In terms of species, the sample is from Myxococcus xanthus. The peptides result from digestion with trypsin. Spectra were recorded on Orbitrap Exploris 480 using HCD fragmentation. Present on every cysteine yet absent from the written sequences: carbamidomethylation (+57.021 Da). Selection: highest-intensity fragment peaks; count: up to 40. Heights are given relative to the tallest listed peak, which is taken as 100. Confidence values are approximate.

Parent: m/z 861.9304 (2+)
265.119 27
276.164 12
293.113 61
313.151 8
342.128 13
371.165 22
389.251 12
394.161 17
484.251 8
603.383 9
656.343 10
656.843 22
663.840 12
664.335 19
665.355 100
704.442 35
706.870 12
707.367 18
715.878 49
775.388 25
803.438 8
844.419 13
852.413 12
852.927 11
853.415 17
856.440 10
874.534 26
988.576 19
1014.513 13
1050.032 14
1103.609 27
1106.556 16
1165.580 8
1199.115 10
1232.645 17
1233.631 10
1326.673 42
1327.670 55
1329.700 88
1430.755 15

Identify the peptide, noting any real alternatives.
YETPEDNGITTLLTR 0.99

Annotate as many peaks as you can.
265.119  a(2)+
276.164  y(2)+
293.113  b(2)+
342.128  int PED
389.251  y(3)+
394.161  b(3)+
603.383  y(5)+
656.343  y(12)-H2O++
656.843  y(12)-NH3++
665.355  y(12)++
706.870  y(13)-H2O++
707.367  y(13)-NH3++
715.878  y(13)++
852.927  precursor-H2O++
853.415  precursor-NH3++
874.534  y(8)+
988.576  y(9)+
1103.609  y(10)+
1232.645  y(11)+
1329.700  y(12)+
1430.755  y(13)+

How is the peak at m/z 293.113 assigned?
The peak at m/z 293.113 is b(2)+: the first 2 residues (YE), charge 1+.

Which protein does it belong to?
Peptidase M16 (BHS09_05870, A0AAE6FWR2), residues 563 to 577; it is shared, with other genes numbering 1.

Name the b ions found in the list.
b2 and b3.

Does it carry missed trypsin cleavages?
None present.